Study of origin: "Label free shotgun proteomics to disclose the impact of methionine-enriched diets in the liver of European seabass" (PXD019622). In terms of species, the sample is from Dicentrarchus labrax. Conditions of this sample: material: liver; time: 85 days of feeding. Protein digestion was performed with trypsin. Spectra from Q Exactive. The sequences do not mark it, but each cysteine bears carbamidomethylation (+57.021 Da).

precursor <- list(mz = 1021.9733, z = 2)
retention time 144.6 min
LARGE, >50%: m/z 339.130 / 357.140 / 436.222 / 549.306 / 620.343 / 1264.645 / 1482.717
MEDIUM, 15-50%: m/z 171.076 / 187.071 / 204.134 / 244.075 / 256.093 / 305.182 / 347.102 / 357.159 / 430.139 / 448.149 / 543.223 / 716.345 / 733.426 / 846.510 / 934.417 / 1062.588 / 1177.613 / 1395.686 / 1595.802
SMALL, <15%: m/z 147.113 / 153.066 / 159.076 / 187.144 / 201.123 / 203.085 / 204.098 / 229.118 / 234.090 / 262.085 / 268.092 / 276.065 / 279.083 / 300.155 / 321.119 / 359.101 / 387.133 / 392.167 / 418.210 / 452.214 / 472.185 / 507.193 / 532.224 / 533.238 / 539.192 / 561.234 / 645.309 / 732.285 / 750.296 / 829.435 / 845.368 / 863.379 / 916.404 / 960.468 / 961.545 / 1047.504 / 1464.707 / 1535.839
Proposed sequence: ADCTISMSDTDLLALMTGK, 99%
Modified residues: only the fixed ones
Formula: C83H143N21O32S3
Calculated monoisotopic mass: 2041.9370 Da
Precursor mass error: -2.4 ppm
Matched intensity: 63%
From protein: Sterol carrier protein 2b (scp2b, A0A8C4E3E0)
Protein positions: 130-148
Neutral mass: 2041.932 Da
Interpreted peaks:
147.113: y1
204.134: y2
305.182: y3
436.222: y4
549.306: y5
620.343: y6
733.426: y7
846.510: y8
961.545: y9
1062.588: y10
1177.613: y11
1264.645: y12
1395.686: y13
1482.717: y14
1595.802: y15
187.071: b2
347.102: b3
448.149: b4
561.234: b5
418.210: y4-H2O
1464.707: y14-H2O
430.139: b4-H2O
543.223: b5-H2O
159.076: a2
533.238: a5
201.123: internal IS
229.118: internal DL
234.090: internal CT-CO
244.075: internal CT-H2O
262.085: internal CT
276.065: internal DC